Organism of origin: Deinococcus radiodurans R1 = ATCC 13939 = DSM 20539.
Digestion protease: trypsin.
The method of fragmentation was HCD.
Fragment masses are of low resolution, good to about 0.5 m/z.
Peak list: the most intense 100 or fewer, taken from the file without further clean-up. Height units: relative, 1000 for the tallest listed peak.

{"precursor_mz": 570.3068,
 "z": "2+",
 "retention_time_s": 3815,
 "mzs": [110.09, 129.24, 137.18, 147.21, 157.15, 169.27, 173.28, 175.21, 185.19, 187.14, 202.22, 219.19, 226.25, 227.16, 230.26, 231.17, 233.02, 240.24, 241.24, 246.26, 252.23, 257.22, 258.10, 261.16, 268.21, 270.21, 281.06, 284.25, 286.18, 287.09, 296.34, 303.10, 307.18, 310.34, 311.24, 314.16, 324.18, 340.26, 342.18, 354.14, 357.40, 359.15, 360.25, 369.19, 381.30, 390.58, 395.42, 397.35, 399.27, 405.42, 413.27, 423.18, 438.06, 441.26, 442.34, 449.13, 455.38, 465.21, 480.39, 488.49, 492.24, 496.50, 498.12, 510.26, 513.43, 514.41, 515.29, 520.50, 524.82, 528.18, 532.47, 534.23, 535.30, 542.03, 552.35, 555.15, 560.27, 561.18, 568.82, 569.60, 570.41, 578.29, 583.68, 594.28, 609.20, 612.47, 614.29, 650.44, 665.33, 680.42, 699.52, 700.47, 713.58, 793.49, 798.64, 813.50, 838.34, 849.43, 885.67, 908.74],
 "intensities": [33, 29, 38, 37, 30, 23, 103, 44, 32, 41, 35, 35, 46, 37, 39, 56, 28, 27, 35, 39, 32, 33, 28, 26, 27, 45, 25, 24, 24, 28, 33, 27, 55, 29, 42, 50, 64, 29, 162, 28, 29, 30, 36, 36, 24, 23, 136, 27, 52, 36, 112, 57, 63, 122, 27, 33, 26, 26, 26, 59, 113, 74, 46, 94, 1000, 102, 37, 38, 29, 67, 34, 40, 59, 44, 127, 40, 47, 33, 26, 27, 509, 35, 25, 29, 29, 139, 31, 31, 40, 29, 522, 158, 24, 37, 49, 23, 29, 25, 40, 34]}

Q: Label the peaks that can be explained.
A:
513.43,y4
699.52,y6
342.18,b3
700.47,y6 iso1
612.47,y5
441.26,b4
413.27,a4
514.41,y4 iso1
510.26,b5-H2O
324.18,b3-H2O
399.27,y3-NH3
314.16,a3
798.64,y7
175.21,y1
241.24,b2
157.15,y1-H2O
442.34,b4 iso1
286.18,y2-NH3

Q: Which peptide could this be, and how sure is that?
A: (pyro)-QETVSVPLQR
Match probability: 99%

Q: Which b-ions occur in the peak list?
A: b2, b3 and b4.

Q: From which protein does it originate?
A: Uncharacterized protein DR_1314 (DR_1314, Q9RUR8), residues 169 to 178.